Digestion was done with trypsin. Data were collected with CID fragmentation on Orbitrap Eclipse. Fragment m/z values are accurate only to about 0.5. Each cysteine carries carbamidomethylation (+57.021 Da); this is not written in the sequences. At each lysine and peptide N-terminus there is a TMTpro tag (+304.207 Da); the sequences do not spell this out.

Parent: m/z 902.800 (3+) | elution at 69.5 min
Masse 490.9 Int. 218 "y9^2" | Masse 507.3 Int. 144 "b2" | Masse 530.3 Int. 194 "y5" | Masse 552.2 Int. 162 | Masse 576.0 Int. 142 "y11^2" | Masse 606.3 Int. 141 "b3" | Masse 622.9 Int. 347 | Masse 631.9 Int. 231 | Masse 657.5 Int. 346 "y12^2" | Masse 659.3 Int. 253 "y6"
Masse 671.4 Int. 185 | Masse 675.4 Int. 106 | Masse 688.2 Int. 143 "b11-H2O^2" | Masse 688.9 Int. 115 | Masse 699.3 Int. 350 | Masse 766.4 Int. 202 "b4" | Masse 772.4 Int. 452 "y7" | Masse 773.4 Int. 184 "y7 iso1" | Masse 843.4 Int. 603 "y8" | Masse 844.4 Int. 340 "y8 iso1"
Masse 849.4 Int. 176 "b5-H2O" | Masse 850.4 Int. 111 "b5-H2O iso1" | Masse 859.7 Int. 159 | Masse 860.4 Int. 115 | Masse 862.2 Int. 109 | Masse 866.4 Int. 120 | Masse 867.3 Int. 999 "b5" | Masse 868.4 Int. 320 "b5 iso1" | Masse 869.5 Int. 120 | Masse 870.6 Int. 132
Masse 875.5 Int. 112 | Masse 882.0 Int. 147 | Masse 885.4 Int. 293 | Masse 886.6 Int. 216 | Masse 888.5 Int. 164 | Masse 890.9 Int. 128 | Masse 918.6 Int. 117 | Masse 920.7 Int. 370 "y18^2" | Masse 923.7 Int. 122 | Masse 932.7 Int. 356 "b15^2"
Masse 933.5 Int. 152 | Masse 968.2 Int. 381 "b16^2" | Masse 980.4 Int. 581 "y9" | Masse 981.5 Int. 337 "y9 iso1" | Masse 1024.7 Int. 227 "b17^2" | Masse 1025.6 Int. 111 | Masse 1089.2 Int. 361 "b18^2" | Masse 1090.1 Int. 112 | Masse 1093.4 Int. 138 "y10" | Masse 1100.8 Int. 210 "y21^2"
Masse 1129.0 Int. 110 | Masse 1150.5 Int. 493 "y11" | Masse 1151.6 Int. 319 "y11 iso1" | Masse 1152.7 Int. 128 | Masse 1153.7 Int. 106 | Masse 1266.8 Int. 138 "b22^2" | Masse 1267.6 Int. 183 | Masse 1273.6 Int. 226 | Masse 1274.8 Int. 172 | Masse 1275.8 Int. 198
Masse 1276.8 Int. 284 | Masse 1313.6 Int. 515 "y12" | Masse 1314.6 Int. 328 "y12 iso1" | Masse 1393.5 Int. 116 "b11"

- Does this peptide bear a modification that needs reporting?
  No modification to report.

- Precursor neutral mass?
  Neutral mass = 3 × (m/z − 1.00728) = 2705.378 Da.

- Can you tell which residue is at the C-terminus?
  Residue: arginine (R).

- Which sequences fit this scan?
  SDVCTPGGTTIYGLHALEQGGLR, near certain, 99%

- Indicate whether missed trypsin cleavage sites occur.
  The peptide contains none.

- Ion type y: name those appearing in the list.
  y5, y6, y7, y8, y9, y10, y11, y12, y18 and y21.

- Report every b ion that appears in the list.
  b2, b3, b4, b5, b11, b15, b16, b17, b18 and b22.

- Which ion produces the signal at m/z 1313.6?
  At m/z 1313.6 the ion is y12, which denotes the last 12 residues (YGLHALEQGGLR), charge 1+.